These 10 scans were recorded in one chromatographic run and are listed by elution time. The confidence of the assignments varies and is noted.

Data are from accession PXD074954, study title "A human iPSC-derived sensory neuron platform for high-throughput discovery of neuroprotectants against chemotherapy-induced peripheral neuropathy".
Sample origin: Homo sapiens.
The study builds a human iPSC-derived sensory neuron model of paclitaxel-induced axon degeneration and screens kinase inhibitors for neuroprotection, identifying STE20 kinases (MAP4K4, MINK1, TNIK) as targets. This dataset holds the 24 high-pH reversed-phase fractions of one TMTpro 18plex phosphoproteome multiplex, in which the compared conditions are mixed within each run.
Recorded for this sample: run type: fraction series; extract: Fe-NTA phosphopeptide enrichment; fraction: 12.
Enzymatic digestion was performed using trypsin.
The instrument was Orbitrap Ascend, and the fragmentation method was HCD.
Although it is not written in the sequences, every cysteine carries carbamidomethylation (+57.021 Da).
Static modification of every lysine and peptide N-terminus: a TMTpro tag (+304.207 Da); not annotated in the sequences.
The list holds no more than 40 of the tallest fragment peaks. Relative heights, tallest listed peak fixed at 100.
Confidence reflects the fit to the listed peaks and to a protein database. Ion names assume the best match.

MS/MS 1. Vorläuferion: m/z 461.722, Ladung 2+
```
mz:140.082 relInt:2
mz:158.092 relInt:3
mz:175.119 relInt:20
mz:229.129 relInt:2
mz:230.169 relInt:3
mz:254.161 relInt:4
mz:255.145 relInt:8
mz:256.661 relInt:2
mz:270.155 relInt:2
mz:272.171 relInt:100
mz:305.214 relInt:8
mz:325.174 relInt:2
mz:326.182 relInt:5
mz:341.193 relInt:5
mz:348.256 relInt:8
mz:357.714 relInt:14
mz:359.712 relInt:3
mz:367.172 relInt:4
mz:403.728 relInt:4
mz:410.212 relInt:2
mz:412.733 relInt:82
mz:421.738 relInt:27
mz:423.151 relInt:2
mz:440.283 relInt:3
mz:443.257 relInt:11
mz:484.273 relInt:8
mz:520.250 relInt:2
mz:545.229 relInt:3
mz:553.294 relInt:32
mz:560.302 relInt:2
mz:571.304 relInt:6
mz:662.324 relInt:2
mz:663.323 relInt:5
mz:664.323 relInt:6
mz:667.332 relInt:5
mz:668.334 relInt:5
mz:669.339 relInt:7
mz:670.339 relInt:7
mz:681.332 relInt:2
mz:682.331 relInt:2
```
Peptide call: no reliable match
Observed mass: 921.429 Da

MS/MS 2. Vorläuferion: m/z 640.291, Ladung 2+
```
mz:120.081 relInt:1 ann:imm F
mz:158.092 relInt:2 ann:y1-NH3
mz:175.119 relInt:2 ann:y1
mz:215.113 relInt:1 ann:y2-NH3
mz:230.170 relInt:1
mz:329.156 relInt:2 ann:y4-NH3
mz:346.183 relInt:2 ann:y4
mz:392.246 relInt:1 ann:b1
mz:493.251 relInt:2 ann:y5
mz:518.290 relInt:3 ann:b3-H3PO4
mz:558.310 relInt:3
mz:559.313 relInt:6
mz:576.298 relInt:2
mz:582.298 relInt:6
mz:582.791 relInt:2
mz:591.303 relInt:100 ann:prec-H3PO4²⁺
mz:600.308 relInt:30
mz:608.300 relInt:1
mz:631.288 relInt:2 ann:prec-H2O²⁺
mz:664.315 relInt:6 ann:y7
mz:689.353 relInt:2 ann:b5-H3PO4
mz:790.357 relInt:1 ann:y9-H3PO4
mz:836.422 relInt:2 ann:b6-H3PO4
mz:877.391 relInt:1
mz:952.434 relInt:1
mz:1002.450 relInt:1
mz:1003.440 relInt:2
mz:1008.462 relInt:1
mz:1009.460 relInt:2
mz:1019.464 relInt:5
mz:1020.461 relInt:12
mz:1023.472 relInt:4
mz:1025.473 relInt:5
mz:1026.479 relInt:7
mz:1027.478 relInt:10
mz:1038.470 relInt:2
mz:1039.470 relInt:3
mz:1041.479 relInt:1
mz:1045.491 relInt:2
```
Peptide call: SGS[+79.9663]GNFGGGR
Est. probability: 98%
Modified residues: phosphorylation on S3
Theoretical neutral mass: 1278.5679 Da
Matched intensity: 54%
Observed mass: 1278.567 Da

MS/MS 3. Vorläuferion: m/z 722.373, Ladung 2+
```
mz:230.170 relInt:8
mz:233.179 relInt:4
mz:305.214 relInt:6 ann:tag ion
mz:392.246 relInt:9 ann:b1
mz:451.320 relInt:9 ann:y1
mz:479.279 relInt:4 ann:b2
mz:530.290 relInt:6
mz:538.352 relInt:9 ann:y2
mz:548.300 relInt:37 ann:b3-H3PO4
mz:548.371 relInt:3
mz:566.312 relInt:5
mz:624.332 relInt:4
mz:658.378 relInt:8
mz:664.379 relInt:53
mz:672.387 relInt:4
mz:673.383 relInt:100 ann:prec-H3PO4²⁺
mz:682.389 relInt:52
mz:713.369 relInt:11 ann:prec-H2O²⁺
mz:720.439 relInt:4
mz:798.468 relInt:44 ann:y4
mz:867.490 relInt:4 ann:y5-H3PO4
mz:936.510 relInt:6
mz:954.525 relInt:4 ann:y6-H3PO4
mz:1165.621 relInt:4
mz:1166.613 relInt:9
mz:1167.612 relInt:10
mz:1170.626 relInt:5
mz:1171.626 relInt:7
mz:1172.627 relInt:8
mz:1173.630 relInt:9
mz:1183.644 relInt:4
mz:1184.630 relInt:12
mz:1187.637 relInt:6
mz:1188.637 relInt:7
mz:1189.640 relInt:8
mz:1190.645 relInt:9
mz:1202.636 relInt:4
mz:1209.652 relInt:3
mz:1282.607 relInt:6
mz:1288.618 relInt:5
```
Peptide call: SSS[+79.9663]PYSK
Est. probability: 95%
Modified residues: phosphorylation on S3
Theoretical neutral mass: 1442.7304 Da
Matched intensity: 46%
Observed mass: 1442.731 Da

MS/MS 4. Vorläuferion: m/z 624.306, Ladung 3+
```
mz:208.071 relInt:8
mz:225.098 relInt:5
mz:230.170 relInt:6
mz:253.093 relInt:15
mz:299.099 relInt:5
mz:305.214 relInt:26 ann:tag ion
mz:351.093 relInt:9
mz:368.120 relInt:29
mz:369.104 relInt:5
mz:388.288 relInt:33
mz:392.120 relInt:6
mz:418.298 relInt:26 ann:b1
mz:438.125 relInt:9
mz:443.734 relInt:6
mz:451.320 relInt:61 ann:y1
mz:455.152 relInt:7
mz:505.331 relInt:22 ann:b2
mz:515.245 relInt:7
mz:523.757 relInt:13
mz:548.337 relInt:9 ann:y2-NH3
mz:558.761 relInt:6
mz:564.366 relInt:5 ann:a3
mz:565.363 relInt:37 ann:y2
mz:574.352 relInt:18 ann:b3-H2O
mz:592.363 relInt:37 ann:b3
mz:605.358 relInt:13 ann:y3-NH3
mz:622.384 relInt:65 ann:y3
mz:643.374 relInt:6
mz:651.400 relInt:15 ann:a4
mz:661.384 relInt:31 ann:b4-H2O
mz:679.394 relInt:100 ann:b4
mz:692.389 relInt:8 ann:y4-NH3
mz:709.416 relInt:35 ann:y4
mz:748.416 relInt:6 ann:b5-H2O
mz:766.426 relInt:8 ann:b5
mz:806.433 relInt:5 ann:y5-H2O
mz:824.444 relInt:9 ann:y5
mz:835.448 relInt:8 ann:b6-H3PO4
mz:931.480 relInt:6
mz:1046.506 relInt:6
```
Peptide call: LSSSSS[+79.9663]NDSGNK
Est. probability: 95%
Modified residues: phosphorylation on S6
Theoretical neutral mass: 1869.8966 Da
Matched intensity: 74%
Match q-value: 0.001
Observed mass: 1869.896 Da

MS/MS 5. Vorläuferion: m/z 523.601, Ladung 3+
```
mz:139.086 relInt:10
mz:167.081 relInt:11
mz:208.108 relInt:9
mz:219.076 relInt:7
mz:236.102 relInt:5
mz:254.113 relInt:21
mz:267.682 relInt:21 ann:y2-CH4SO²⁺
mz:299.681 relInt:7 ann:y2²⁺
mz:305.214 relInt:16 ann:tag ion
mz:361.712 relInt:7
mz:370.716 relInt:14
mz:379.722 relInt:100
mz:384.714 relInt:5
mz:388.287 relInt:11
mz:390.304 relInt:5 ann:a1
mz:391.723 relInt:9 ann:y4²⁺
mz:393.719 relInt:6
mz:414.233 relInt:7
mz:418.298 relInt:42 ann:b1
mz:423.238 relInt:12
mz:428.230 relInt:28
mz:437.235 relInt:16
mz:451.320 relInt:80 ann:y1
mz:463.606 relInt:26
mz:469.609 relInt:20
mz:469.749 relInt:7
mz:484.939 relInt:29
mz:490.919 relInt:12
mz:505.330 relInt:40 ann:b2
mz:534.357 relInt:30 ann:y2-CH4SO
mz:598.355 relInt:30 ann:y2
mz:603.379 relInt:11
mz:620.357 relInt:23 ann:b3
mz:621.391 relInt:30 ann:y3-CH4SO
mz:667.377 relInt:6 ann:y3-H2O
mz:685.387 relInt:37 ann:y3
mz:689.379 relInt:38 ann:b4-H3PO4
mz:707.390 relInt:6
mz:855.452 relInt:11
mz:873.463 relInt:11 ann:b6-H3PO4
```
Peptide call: LSDS[+79.9663]PSM[+15.9949]K
Est. probability: 95%
Modified residues: phosphorylation on S4 and oxidation on M7
Theoretical neutral mass: 1567.7814 Da
Matched intensity: 52%
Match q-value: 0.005
Observed mass: 1567.781 Da

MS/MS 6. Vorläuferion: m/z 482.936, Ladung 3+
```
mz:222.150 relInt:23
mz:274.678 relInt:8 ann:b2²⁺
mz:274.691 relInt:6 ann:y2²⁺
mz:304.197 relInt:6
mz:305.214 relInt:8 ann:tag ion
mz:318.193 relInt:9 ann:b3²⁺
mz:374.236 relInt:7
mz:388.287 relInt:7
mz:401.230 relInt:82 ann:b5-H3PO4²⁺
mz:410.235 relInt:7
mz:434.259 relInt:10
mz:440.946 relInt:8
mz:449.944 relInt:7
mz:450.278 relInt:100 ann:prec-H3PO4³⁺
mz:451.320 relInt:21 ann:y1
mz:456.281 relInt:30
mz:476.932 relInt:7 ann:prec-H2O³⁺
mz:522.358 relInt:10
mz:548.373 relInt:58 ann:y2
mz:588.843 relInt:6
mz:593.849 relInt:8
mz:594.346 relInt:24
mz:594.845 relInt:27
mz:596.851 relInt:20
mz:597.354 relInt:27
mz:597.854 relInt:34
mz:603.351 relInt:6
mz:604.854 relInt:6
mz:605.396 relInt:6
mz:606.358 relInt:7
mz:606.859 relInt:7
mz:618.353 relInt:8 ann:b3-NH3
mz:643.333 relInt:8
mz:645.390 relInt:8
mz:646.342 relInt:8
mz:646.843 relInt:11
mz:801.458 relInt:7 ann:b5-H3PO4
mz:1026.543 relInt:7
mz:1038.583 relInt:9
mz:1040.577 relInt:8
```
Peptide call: SRSPS[+79.9663]PK
Est. probability: 85%
Modified residues: phosphorylation on S5
Theoretical neutral mass: 1445.7889 Da
Matched intensity: 47%
Observed mass: 1445.786 Da

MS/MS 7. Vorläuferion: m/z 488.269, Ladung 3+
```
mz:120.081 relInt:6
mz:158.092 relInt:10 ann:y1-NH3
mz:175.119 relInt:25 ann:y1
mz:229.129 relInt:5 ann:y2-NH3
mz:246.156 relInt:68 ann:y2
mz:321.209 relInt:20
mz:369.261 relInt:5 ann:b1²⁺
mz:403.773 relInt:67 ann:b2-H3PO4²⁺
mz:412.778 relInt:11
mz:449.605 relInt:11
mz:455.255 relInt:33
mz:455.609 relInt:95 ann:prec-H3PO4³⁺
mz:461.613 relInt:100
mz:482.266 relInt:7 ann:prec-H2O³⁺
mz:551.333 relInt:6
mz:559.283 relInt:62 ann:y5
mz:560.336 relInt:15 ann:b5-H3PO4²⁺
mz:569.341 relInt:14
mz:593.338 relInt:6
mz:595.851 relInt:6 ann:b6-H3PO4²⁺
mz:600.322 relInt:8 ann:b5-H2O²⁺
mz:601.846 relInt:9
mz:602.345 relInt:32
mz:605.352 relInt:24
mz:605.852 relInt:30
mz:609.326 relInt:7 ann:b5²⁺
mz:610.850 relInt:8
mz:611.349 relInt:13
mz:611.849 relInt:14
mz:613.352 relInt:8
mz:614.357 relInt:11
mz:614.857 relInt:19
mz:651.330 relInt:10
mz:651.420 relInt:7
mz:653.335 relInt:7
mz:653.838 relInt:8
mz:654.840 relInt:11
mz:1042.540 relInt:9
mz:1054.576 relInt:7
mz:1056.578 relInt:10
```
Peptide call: KS[+79.9663]PSEAR
Est. probability: 98%
Modified residues: phosphorylation on S2
Theoretical neutral mass: 1461.7838 Da
Matched intensity: 46%
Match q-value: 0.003
Observed mass: 1461.785 Da

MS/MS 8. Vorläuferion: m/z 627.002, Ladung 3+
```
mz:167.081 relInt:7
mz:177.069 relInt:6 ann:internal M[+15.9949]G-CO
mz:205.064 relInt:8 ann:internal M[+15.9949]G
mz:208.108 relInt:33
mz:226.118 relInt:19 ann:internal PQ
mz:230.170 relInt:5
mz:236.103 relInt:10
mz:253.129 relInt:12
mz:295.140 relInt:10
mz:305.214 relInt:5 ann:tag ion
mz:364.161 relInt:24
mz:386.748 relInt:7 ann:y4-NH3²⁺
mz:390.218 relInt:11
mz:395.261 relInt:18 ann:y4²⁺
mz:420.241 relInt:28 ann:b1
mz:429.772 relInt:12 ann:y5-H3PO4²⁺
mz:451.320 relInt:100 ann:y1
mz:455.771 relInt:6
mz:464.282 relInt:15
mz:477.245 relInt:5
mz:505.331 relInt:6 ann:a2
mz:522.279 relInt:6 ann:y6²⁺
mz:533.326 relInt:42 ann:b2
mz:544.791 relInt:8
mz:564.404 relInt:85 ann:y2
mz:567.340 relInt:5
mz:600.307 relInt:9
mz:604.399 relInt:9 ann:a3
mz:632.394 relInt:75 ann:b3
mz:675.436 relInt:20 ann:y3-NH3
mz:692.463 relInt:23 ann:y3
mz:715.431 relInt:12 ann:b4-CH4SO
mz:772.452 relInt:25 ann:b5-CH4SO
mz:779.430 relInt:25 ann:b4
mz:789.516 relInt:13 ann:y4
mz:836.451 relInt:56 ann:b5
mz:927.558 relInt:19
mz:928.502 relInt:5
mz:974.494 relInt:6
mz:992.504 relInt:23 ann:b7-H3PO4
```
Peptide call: DLVM[+15.9949]GSS[+79.9663]PQLK
Est. probability: 95%
Modified residues: oxidation on M4 and phosphorylation on S7
Theoretical neutral mass: 1877.9819 Da
Matched intensity: 77%
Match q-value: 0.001
Observed mass: 1877.984 Da

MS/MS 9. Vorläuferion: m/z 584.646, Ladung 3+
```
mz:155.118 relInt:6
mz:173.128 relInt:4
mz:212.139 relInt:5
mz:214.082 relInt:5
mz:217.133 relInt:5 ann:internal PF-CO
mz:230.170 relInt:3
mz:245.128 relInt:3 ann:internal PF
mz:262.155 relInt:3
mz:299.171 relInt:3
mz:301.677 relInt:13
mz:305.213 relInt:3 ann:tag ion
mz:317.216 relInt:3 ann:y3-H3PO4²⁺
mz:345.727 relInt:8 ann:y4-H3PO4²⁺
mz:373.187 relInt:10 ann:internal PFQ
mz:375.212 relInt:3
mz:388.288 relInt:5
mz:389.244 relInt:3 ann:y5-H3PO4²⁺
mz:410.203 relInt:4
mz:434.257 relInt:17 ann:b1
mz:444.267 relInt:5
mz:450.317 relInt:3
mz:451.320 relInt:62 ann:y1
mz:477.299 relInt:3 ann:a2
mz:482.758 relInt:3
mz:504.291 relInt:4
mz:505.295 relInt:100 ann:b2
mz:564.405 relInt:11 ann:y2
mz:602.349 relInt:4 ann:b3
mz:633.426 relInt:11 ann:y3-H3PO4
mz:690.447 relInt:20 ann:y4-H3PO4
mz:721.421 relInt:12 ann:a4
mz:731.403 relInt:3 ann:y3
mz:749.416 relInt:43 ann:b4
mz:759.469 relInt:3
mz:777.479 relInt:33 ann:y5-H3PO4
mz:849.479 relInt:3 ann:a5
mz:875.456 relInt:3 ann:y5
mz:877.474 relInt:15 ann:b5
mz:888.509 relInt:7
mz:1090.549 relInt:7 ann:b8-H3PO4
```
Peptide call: EAPFQSGS[+79.9663]LK
Est. probability: 99%
Modified residues: phosphorylation on S8
Theoretical neutral mass: 1750.9152 Da
Matched intensity: 83%
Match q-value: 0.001
Observed mass: 1750.916 Da

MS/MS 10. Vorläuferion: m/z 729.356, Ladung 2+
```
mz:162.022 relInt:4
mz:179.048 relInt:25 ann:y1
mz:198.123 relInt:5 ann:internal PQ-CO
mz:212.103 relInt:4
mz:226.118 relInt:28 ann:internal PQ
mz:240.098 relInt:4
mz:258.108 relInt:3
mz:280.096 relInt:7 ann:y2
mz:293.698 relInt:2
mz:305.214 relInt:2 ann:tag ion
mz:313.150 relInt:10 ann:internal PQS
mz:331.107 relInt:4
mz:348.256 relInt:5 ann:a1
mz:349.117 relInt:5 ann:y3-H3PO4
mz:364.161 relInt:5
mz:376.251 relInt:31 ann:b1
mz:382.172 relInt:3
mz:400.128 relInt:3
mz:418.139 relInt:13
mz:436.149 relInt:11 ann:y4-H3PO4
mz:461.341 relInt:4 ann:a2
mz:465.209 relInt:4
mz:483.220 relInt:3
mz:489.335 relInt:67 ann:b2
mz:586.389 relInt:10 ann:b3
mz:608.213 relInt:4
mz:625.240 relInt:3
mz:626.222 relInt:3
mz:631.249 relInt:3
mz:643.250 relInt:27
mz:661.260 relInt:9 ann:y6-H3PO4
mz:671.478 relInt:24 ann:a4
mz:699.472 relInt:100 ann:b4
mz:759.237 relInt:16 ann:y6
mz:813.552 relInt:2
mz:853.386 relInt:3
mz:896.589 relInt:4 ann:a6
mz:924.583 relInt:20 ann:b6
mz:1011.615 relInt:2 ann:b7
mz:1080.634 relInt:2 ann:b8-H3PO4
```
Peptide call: ALPLPQSS[+79.9663]TC
Est. probability: 95%
Modified residues: phosphorylation on S8
Theoretical neutral mass: 1456.6958 Da
Matched intensity: 80%
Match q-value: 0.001
Observed mass: 1456.697 Da